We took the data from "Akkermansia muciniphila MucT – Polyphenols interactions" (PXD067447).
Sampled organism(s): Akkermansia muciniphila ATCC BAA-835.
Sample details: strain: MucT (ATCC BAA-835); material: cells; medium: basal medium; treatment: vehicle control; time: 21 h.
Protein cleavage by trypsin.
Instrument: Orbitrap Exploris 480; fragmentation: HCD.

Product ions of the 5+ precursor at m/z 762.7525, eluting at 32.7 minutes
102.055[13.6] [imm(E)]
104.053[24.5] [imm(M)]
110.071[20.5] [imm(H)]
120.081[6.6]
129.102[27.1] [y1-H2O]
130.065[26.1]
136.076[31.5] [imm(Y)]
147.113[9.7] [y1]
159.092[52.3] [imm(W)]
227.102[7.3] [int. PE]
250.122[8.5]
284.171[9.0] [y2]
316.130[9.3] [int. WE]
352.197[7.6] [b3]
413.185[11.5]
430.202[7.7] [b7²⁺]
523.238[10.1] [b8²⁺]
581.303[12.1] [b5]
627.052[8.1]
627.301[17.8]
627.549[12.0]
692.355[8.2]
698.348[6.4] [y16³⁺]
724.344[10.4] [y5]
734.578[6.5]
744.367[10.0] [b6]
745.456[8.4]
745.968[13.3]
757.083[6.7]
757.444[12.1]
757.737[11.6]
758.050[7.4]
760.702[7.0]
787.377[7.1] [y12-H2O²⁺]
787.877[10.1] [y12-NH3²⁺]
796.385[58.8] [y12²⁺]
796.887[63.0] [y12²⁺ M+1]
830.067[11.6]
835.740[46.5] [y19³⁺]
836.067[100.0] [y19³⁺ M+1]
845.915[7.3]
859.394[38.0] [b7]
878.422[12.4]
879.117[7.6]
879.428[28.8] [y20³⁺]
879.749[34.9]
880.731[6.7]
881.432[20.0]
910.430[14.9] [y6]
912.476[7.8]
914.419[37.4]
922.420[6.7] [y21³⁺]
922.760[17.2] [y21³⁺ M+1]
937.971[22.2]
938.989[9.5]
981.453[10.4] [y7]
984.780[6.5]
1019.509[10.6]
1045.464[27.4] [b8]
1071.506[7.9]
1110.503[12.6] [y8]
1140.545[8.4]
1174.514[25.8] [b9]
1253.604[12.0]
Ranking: {"TLHTQYDWEMPEWVRMDPQQKEAWYNYHK": 0.99}
Mods: none | Bond coverage: 15 of 28 | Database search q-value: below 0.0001 | Organism: Akkermansia muciniphila | Measured neutral mass: 3808.726 Da | Order not fixed by the main ion series: T1-H3, T4-Q5, P11-W13, V14-D17, P18-K21, Y25-Y27